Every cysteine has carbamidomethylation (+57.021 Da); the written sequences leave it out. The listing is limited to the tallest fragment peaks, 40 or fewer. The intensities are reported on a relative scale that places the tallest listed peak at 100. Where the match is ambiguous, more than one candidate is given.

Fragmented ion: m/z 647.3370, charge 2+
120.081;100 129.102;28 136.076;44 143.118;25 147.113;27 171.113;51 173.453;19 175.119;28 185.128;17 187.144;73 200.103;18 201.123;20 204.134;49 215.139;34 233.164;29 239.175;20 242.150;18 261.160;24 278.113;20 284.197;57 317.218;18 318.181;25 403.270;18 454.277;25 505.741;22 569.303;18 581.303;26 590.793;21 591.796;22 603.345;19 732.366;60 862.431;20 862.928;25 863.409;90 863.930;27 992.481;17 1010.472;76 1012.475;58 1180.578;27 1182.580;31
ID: IGLFMYDHLGK (99%)
Mods: none; Chemical formula: C61H92N14O15S; Backbone bonds with an ion: 10 of 10; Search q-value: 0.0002; Neutral mass: 1292.659 Da; Residues the ladder does not order: none
Peak annotations: 147.113 y1 | 204.134 y2 | 317.218 y3 | 454.277 y4 | 569.303 y5 | 732.366 y6 | 863.409 y7 | 1010.472 y8 | 505.741 y8²⁺ | 1180.578 y10 | 590.793 y10²⁺ | 171.113 b2 | 284.197 b3 | 129.102 y1-H2O | 143.118 a2 | 233.164 int(LF-CO) | 261.160 int(LF) | 318.181 int(GLF) | 120.081 immonium F | 136.076 immonium Y

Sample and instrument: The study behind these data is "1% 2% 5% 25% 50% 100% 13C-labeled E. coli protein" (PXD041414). The sample was prepared from Escherichia coli. Experimental condition: material: cells; medium: M9 minimal medium with glucose; extract: TCA-acetone protein extract, FASP tryptic digest; treatment: 13C-glucose labelling; dose: 5% 13C atom abundance. Digested with trypsin. The peptide ions were fragmented by HCD; the mass spectrometer was Orbitrap Fusion.